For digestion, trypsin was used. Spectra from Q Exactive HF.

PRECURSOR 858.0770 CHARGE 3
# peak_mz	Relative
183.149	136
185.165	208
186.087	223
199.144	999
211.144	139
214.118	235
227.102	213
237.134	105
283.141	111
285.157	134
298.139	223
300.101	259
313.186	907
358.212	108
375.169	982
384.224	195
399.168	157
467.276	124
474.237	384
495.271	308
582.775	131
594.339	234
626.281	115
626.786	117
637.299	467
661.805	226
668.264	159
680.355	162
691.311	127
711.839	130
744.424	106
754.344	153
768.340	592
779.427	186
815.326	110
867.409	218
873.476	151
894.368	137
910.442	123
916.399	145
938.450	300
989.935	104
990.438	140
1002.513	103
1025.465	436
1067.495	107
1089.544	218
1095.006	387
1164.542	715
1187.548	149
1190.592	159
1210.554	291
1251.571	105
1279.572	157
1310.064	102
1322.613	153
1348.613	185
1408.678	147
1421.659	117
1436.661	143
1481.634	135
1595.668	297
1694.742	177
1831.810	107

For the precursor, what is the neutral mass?
2571.209 Da, which is the difference m/z − 1.00728 multiplied by 3.

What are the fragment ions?
183.149: internal PI-CO; 186.087: internal NA; 199.144: b2; 211.144: internal PI; 214.118: internal VN; 227.102: internal PE; 237.134: internal HV; 283.141: internal NAP; 285.157: internal VNA; 298.139: internal PEA; 313.186: b3; 358.212: internal PIF; 375.169: y2; 384.224: b4; 474.237: y3; 495.271: internal PIFH; 582.775: y9 2+; 594.339: internal PIFHV; 637.299: y4; 691.311: internal PEAVMY; 768.340: y5; 867.409: y6; 916.399: y15 2+; 938.450: y7; 989.935: y16 2+; 990.438: y16 2+ isotope; 1067.495: y8; 1095.006: y18 2+; 1164.542: y9; 1187.548: y20 2+; 1279.572: y10; 1408.678: b13; 1481.634: y12; 1595.668: y13; 1694.742: y14; 1831.810: y15

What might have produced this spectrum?
VVNAPIFHVNSDDPEAVMYVC[+125.0477]K
Assignment confidence: near certain
Alternative assignments: n/a

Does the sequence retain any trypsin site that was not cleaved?
No site was missed.

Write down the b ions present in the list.
b2, b3, b4 and b13.